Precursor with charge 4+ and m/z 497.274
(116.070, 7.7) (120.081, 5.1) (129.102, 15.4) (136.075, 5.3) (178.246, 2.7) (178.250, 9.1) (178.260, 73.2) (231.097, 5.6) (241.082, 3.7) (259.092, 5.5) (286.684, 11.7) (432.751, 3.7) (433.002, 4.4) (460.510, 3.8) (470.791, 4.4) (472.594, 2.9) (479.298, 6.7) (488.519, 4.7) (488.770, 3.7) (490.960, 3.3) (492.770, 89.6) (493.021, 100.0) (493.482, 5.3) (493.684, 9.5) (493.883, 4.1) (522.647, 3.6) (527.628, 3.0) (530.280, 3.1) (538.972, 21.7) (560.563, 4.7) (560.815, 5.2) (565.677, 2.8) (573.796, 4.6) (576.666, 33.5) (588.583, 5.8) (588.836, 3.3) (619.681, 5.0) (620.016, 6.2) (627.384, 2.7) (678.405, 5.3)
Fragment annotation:
m/z 286.684: y4++
m/z 530.280: y9++
m/z 573.796: y10++ +S
m/z 472.594: y12+++ +RI
m/z 538.972: y14+++ +KA
m/z 576.666: y15+++ +L
m/z 432.751: y15++++
m/z 619.681: y16+++ +E
m/z 259.092: b2 +EE
m/z 241.082: b2-H2O
m/z 231.097: a2
m/z 492.770: precursor-H2O++++
m/z 493.021: precursor-NH3++++
m/z 433.002: y15++++ isotope
m/z 620.016: y16+++ isotope
Interpretation: EELKARISASAEELRQR (fairly confident, 90%)
Calculated mass: 1985.0654 Da
Share of listed intensity explained: 60%
Backbone bonds with an ion: 7 of 16
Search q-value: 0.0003
Protein match: Apolipoprotein A-IV (APOA4, P06727)
Protein positions: 250-266
Stretches of unproven order: K4-A5, R6-I7, A9-E13, L14-R17

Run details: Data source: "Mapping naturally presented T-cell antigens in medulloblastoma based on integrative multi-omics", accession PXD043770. This one is from Homo sapiens. Experimental condition: material: brain tumor tissue; clinical group: medulloblastoma; extract: HLA class II immunoprecipitation (Tü39 and L243). Undigested sample; no protease applied. Run on Orbitrap Fusion Lumos, fragmented with HCD.